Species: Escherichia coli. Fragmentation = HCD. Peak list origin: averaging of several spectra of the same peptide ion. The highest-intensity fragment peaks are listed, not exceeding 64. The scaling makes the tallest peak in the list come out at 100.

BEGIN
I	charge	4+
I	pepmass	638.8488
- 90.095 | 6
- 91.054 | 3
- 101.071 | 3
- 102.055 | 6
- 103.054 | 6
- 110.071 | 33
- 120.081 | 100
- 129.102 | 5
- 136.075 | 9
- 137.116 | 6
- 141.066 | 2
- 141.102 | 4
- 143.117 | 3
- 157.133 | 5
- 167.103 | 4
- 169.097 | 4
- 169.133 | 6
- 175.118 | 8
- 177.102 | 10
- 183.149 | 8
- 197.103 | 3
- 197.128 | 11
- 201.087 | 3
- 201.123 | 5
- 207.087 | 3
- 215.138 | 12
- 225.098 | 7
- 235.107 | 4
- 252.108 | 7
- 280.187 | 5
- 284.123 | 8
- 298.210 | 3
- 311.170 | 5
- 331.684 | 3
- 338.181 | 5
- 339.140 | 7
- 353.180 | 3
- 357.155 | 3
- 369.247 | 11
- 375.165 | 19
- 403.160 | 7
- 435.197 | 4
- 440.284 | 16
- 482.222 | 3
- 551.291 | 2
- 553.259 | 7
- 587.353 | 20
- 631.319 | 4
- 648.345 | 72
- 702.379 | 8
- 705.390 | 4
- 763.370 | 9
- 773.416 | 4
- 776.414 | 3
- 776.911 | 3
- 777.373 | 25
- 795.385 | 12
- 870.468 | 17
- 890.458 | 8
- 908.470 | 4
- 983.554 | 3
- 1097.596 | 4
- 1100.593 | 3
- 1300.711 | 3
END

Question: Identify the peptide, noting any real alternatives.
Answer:
* ELAER[+10.0083]ADLPLLSHNLPADFAALR[+10.0083]: very high

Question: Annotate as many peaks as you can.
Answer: a1 at 102.055, Imm-H at 110.071, Imm-F at 120.081, int. PA-CO at 141.102, int. PA at 169.097, int. SH-CO at 197.103, int. AE at 201.087, int. LS at 201.123, int. SH-H2O at 207.087, a2 at 215.138, int. SH at 225.098, int. HN at 252.108, int. PAD at 284.123, y2 at 298.210, int. LSH at 338.181, int. SHN at 339.140, int. R[+10.0083]AD at 353.180, y3 at 369.247, y4 at 440.284, int. ER[+10.0083]AD at 482.222, b10-NH3^2+ at 551.291, y5 at 587.353, y6 at 702.379, y7 at 773.416, b14-H2O^2+ at 776.414, b14-H2O^2+ iso1 at 776.911, b7-H2O at 777.373, b7 at 795.385, y8 at 870.468, b8 at 908.470, y9 at 983.554, y10 at 1097.596, b10-H2O at 1100.593, b12-H2O at 1300.711

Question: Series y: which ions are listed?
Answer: y2, y3, y4, y5, y6, y7, y8, y9 and y10.

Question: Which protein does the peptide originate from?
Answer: Threonine synthase (thrC, P00934), residues 399 to 421.

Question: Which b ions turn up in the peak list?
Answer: b7 and b8.

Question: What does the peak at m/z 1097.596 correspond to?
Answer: m/z 1097.596 is labelled y10, which refers to the last 10 residues (NLPADFAALR), charge 1+.